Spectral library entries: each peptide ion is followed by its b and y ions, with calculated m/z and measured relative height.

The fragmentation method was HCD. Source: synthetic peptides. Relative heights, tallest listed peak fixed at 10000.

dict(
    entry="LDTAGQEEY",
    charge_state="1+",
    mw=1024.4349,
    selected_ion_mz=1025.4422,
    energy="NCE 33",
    peaks=[
    (182.081, 5801, "y1"),
    (229.118, 5098, "b2"),
    (311.124, 700, "y2"),
    (330.166, 10000, "b3"),
    (401.203, 4099, "b4"),
    (440.166, 1000, "y3"),
    (458.225, 3899, "b5"),
    (586.283, 5498, "b6"),
    (625.246, 1100, "y5"),
    (715.326, 4800, "b7"),
    (844.368, 2000, "b8")
]
)

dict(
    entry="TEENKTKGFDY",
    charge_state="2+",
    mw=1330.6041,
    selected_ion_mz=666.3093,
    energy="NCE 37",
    peaks=[
    (182.081, 3701, "y1"),
    (231.098, 10000, "b2"),
    (297.108, 3899, "y2"),
    (360.140, 1300, "b3"),
    (416.214, 200, "b7++"),
    (429.721, 200, "y7++"),
    (444.177, 200, "y3"),
    (444.725, 500, "b8++"),
    (474.183, 300, "b4"),
    (486.743, 400, "y8++"),
    (518.259, 100, "b9++"),
    (551.264, 200, "y9++"),
    (575.772, 400, "b10++"),
    (602.278, 400, "b5"),
    (615.786, 200, "y10++"),
    (629.293, 2900, "y5"),
    (703.326, 700, "b6"),
    (730.341, 2500, "y6"),
    (831.421, 100, "b7"),
    (858.436, 1200, "y7"),
    (888.442, 300, "b8"),
    (972.479, 900, "y8"),
    (1035.510, 100, "b9"),
    (1101.521, 700, "y9")
]
)

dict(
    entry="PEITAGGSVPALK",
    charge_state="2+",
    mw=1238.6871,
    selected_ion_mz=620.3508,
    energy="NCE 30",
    peaks=[
    (147.113, 800, "y1"),
    (227.103, 10000, "b2"),
    (260.197, 1000, "y2"),
    (331.234, 300, "y3"),
    (340.187, 2900, "b3"),
    (428.287, 7700, "y4"),
    (441.234, 900, "b4"),
    (512.271, 500, "b5"),
    (527.355, 400, "y5"),
    (614.387, 200, "y6"),
    (671.409, 900, "y7"),
    (713.346, 200, "b8"),
    (728.430, 4199, "y8"),
    (799.467, 3201, "y9"),
    (812.415, 300, "b9"),
    (900.515, 5298, "y10"),
    (980.505, 300, "b11"),
    (1013.599, 3101, "y11"),
    (1142.642, 900, "y12")
]
)

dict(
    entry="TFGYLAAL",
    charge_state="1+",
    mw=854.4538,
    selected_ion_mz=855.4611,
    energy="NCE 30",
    peaks=[
    (203.139, 1801, "y2"),
    (249.123, 4800, "b2"),
    (274.176, 800, "y3"),
    (306.145, 10000, "b3"),
    (387.260, 900, "y4"),
    (469.208, 4199, "b4"),
    (582.292, 2300, "b5"),
    (653.329, 1200, "b6")
]
)

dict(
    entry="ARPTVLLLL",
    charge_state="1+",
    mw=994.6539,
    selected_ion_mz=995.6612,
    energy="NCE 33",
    peaks=[
    (228.146, 6943, "b2"),
    (426.246, 1111, "b4"),
    (525.314, 1666, "b5"),
    (638.398, 3611, "b6"),
    (751.482, 5557, "b7"),
    (768.523, 2222, "y7"),
    (864.567, 10000, "b8")
]
)